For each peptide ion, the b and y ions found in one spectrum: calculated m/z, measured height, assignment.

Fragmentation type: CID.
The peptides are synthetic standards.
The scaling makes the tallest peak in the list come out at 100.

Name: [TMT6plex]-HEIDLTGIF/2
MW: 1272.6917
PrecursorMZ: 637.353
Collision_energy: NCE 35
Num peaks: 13
279.170 1 y2
362.695 2 b4^2
419.237 4 b5^2
437.239 1 y4
469.761 5 b6^2
498.272 100 b7^2
554.814 55 b8^2
609.356 21 b3
724.383 3 b4
837.467 6 b5
938.514 6 b6
995.536 19 b7
1108.620 1 b8

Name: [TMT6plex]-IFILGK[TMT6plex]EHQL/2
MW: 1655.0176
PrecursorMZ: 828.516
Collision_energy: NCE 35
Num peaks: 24
343.254 19 b1
397.219 3 y3
442.264 2 y5^2
470.774 2 y6^2
490.323 17 b2
526.262 2 y4
527.316 3 y7^2
565.889 7 b6^2
583.858 3 y8^2
603.407 19 b3
630.410 15 b7^2
657.393 6 y9^2
698.939 61 b8^2
716.491 34 b4
762.969 100 b9^2
773.512 11 b5
883.520 4 y5
940.541 26 y6
1053.625 19 y7
1130.770 4 b6
1166.709 8 y8
1259.813 7 b7
1313.778 16 y9
1396.872 2 b8

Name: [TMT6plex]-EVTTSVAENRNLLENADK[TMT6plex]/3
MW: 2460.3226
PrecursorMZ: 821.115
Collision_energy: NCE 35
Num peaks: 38
359.213 16 b1
376.276 52 y1
403.216 1 y5^2
458.281 12 b2
491.303 6 y2
516.300 2 y7^2
559.329 5 b3
562.340 6 y3
573.322 1 y8^2
651.372 6 y9^2
658.854 6 b10^2
660.377 8 b4
676.383 22 y4
708.394 53 y10^2
715.875 7 b11^2
747.409 14 b5
772.915 17 y11^2
805.425 15 y5
808.434 12 y12^2
828.960 9 b13^2
846.477 8 b6
857.968 4 y13^2
893.481 14 b14^2
901.484 11 y14^2
917.514 11 b7
918.509 9 y6
950.502 9 b15^2
952.008 7 y15^2
986.021 10 b16^2
1002.532 29 y16^2
1031.593 4 y7
1043.534 100 b17^2
1046.557 19 b8
1052.066 26 y17^2
1145.636 20 y8
1160.600 4 b9
1301.737 1 y9
1415.780 1 y10

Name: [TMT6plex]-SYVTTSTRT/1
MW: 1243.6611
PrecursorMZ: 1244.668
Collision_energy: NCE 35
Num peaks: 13
377.214 1 y3
464.246 4 y4
480.266 23 b2
565.294 4 y5
579.334 36 b3
666.342 3 y6
680.382 28 b4
765.410 4 y7
781.429 25 b5
868.461 21 b6
928.473 8 y8
969.509 18 b7
1125.610 100 b8

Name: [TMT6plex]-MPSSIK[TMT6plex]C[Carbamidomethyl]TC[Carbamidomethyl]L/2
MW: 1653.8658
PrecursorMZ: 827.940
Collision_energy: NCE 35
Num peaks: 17
292.133 2 y2
361.211 48 b1
458.263 1 b2
545.295 3 b3
551.838 14 b6^2
553.211 3 y4
632.328 15 b4
647.838 25 y9^2
682.378 16 b8^2
745.412 7 b5
762.393 25 b9^2
910.469 20 y5
1023.553 6 y6
1102.669 3 b6
1110.585 7 y7
1197.617 4 y8
1294.670 100 y9

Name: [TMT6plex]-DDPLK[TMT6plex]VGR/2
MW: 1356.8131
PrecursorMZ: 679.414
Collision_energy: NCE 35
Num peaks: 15
331.209 2 y3
344.737 1 y4^2
345.197 11 b1
449.805 100 y6^2
460.224 77 b2
507.319 30 y7^2
514.313 1 b5^2
563.847 2 b6^2
592.358 3 b7^2
670.361 16 b4
688.467 1 y4
898.604 71 y6
1013.630 7 y7
1027.619 2 b5
1183.709 2 b7

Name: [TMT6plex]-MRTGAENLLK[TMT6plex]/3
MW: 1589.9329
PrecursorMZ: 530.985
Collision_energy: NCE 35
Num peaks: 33
188.642 1 y1^2
245.184 2 y2^2
259.160 3 b2^2
301.726 2 y3^2
309.683 2 b3^2
338.194 2 b4^2
361.211 3 b1
373.713 8 b5^2
376.276 88 y1
423.268 1 y5^2
438.234 61 b6^2
458.787 2 y6^2
487.298 3 y7^2
489.360 100 y2
495.255 70 b7^2
517.312 7 b2
537.821 31 y8^2
551.797 45 b8^2
602.444 27 y3
608.339 23 b9^2
615.872 2 y9^2
618.359 1 b3
675.381 1 b4
716.487 81 y4
746.418 3 b5
845.529 3 y5
875.461 6 b6
916.567 1 y6
973.588 8 y7
989.504 7 b7
1074.636 5 y8
1102.588 5 b8
1215.672 6 b9

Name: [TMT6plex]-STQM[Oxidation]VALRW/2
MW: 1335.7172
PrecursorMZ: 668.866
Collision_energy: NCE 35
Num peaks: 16
317.202 26 b1
361.198 16 y2
418.250 21 b2
474.282 11 y3
510.768 5 y8^2
545.319 53 y4
546.308 84 b3
566.821 100 b8^2
644.388 26 y5
693.344 26 b4
791.423 11 y6
792.412 32 b5
863.449 47 b6
919.482 11 y7
976.534 37 b7
1020.530 16 y8

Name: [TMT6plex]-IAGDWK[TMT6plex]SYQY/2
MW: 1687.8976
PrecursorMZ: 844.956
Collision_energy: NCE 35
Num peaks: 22
343.254 15 b1
414.291 9 b2
471.313 3 b3
473.203 1 y3
552.290 1 y6^2
560.235 2 y4
565.342 10 b6^2
586.340 65 b4
608.858 14 b7^2
609.803 3 y7^2
673.833 2 y9^2
690.390 31 b8^2
754.419 100 b9^2
772.419 6 b5
917.493 6 y5
1103.572 57 y6
1129.677 3 b6
1216.709 2 b7
1218.599 3 y7
1275.621 11 y8
1346.658 18 y9
1379.772 2 b8

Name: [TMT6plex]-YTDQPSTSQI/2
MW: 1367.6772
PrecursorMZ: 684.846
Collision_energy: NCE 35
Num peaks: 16
260.160 6 y2
347.193 8 y3
393.234 3 b1
448.240 5 y4
494.281 4 b2
535.272 2 y5
609.308 8 b3
632.325 67 y6
737.367 100 b4
760.384 4 y7
834.419 1 b5
875.411 2 y8
921.452 16 b6
976.458 2 y9
1022.499 33 b7
1109.531 21 b8

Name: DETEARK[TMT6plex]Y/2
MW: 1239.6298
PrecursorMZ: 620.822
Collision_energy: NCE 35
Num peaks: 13
245.077 2 b2
346.124 2 b3
383.742 36 y4^2
448.264 2 y5^2
475.167 3 b4
498.787 55 y6^2
530.285 16 b7^2
539.339 50 y2
546.204 4 b5
563.309 100 y7^2
702.305 5 b6
766.477 5 y4
895.520 1 y5

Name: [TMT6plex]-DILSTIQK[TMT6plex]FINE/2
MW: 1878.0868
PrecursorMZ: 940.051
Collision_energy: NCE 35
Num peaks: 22
345.197 16 b1
458.281 8 b2
522.256 2 y4
560.832 3 y7^2
571.365 6 b3
611.356 12 y8^2
658.397 10 b4
679.426 21 b8^2
752.961 100 b9^2
759.445 6 b5
809.503 37 b10^2
866.524 50 b11^2
872.529 12 b6
879.514 10 y5
1000.588 8 b7
1007.572 10 y6
1120.656 12 y7
1221.704 10 y8
1308.736 12 y9
1421.820 10 y10
1504.914 1 b9
1534.904 8 y11